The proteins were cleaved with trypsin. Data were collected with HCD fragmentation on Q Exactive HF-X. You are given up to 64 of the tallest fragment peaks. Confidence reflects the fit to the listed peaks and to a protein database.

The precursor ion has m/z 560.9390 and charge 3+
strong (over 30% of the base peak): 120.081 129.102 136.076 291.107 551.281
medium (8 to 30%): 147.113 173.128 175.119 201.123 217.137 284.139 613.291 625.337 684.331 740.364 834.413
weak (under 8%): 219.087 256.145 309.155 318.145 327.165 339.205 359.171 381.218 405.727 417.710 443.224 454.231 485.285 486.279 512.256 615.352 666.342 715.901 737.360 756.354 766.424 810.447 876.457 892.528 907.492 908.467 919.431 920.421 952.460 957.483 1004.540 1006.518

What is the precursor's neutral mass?
1679.795 Da, obtained as 3 × (m/z − 1.00728).

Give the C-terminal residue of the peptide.
K, that is, lysine.

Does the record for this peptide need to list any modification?
Yes. Reportable: acetylation on the N-terminus.

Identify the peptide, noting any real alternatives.
[Acetyl]-AQKENAYPWPYGSK [0.99]

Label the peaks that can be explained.
136.076 immonium Y
551.281 y5
129.102 y1-18
834.413 y7
684.331 b6
147.113 y1
284.139 PW internal
613.291 b5
256.145 PW-28 internal
737.360 y6
417.710 y7^2
443.224 KENA internal
454.231 y4
318.145 PYG internal

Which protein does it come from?
Aurora kinase B (Aurkb, O70126), residues 2 to 15.